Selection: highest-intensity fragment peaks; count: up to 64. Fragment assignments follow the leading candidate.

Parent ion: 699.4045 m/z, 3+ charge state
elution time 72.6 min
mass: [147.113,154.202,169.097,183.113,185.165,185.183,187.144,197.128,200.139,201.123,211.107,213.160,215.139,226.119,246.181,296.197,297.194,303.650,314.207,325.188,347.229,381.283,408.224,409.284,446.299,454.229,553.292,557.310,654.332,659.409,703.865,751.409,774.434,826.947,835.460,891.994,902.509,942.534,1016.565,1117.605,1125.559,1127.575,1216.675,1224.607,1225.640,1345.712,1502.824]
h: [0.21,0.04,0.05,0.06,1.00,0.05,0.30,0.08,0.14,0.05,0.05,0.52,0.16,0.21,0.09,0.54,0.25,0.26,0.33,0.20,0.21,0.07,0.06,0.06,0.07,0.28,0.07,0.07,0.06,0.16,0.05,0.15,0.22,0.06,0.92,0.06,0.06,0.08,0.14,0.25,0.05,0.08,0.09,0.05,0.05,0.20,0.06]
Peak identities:
147.113 y(1)+ +K
246.181 y(2)+ +V
347.229 y(3)+ +T
446.299 y(4)+ +V
659.409 y(6)+ +NV
774.434 y(7)+ +D
1016.565 y(9)+ +NK
1117.605 y(10)+ +T
1216.675 y(11)+ +V
1345.712 y(12)+ +E
751.409 y(14)++ +GV
835.460 y(16)++ +PA
891.994 y(17)++ +L
942.534 y(18)++ +T
213.160 b(2)+ +VI
314.207 b(3)+ +T
215.139 y(4)-NH3++
826.947 y(16)-NH3++
296.197 b(3)-H2O+
409.284 b(4)-H2O+
185.165 a(2)+
169.097 int PA
183.113 int VT-H2O
201.123 int VT
226.119 int PAG
325.188 int PAGV
454.229 int PAGVE
Likeliest peptide: VITLPAGVEVTNKDNVVTVK
Assignment confidence: almost certain, 99%
Mods: none
Monoisotopic mass: 2095.1889 Da
Precursor mass error: +1.3 ppm
Bonds covered: 14 of 19
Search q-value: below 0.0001
Source protein: Large ribosomal subunit protein uL6 (rplF, Q8DS28)
Organism: Streptococcus mutans
Neutral mass: 2095.192 Da
Residues the ladder does not order: V1-I2, P5-A6, G7-V8, N12-K13, N15-V16

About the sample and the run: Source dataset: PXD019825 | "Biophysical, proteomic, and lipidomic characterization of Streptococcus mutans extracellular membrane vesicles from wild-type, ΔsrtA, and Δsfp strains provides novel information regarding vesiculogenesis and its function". Source organism: Streptococcus mutans serotype C. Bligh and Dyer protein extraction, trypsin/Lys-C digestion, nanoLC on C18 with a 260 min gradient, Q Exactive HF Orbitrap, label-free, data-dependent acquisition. Sample details: material: cytoplasmic membrane; medium: Terleckyj defined medium; genotype: sfp deletion. The protein sample was treated with trypsin for digestion. Mass spectrometer used: Q Exactive HF.